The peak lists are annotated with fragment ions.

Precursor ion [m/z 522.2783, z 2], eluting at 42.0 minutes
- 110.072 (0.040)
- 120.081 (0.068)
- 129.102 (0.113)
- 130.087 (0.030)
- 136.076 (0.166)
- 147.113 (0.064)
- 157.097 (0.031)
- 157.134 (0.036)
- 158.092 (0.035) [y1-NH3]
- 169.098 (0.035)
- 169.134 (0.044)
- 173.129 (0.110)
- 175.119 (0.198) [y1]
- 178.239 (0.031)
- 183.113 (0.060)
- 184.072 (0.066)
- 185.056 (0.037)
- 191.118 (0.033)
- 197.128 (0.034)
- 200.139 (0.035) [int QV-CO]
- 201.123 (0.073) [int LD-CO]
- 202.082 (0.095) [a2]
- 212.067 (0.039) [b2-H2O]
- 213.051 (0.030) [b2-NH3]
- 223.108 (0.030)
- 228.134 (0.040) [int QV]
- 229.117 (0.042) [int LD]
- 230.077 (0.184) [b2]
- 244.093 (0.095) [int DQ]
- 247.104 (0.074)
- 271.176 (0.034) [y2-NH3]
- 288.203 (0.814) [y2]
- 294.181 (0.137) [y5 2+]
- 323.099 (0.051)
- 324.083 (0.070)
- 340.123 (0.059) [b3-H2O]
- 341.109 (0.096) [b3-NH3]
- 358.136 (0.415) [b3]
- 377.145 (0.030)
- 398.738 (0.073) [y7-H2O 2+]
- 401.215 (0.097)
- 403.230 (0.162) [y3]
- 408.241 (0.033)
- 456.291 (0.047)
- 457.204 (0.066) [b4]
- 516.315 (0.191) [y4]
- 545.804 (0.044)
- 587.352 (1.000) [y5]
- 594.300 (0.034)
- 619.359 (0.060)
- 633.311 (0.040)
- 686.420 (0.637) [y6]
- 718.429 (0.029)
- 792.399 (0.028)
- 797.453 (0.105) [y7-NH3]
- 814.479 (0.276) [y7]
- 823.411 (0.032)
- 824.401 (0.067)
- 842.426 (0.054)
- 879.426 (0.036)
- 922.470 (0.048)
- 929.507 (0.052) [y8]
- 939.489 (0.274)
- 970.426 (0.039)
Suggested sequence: NDQVALDLR
Est. probability: 99%
Modifications: none | Formula: C43H74N14O16 | Calculated mass: 1042.5407 Da | Intensity explained: 69% | Precursor neutral mass: 1042.542 Da | Stretches of unproven order: none

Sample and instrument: Organism of origin: Moorella thermoacetica ATCC 39073. Sample conditions: strain: ATCC 39073. Enzyme used for proteolysis: trypsin. Run on Orbitrap Fusion Lumos, fragmented with HCD.